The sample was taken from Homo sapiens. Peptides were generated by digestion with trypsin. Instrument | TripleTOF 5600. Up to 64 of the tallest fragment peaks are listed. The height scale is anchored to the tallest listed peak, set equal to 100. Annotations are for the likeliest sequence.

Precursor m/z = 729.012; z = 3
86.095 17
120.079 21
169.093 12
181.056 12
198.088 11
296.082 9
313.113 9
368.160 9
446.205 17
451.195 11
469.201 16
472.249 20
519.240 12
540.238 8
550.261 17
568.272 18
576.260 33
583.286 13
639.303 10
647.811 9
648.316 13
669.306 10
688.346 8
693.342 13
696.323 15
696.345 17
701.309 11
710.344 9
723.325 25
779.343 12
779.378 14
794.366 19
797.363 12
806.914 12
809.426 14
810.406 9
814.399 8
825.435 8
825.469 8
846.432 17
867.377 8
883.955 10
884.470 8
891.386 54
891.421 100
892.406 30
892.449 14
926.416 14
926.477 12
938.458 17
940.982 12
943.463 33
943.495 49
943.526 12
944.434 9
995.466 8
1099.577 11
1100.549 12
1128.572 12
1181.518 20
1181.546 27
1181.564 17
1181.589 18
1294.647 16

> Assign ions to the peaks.
  519.24 y4
  576.26 y5
  723.33 y6
  794.37 y7
  891.42 y8
  446.21 y8^2
  639.30 b7
  696.32 b8
  809.43 b9
  938.46 b10
  995.47 b11
  1181.55 b13
  1294.65 b14
  86.10 L/I immonium
  120.08 F immonium

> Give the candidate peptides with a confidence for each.
VPQAGGEGLEGADIPAFGPC[+57.0215]SR
Estimated confidence: 98%
Other candidates: n/a

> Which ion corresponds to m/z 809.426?
Peak at m/z 809.426, assigned b9: the first 9 residues (VPQAGGEGL), charge 1+.

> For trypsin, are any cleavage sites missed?
Zero.

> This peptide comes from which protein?
LRRN4 C-terminal-like protein (LRRN4CL, Q8ND94), residues 164 to 185.

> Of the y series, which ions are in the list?
y4, y5, y6, y7 and y8.